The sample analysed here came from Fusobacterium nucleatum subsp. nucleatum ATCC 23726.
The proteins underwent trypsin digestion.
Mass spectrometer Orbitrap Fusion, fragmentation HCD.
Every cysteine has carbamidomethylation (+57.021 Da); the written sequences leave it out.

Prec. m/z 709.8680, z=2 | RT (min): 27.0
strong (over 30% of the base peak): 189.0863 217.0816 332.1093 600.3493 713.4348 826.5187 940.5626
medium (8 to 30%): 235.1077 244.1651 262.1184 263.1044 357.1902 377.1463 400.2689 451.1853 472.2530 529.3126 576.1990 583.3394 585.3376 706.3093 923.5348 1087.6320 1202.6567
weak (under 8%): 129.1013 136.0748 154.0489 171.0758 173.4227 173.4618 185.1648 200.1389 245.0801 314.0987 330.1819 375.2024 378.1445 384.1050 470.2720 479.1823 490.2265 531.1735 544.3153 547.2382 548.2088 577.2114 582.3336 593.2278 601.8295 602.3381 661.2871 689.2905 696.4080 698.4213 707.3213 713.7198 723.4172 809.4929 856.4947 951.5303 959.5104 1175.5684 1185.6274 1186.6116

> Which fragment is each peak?
y2 at 244.17; y3 at 400.27; y4 at 529.31; y5 at 600.35; y6 at 713.43; y7 at 826.52; y8 at 940.56; y9 at 1087.63; y9^2 at 544.32; y10 at 1202.66; y10^2 at 601.83; b2 at 217.08; b3 at 332.11; b4 at 479.18; b5 at 593.23; b6 at 706.31; b10 at 1175.57; y1-H2O at 129.10; y5-H2O at 582.33; y6-NH3 at 696.41; y7-NH3 at 809.49; y8-NH3 at 923.53; y10-NH3 at 1185.63; b3-H2O at 314.10; b5-NH3 at 576.20; b6-NH3 at 689.29; a2 at 189.09; a4 at 451.19; int DF-CO at 235.11; int ED at 245.08; int FN at 262.12; int DF at 263.10; int AER at 357.19; int FNL at 375.20; int DFN at 377.15; int LAER at 470.27

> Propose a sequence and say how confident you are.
{"SEDFNLLAERPK": 0.99}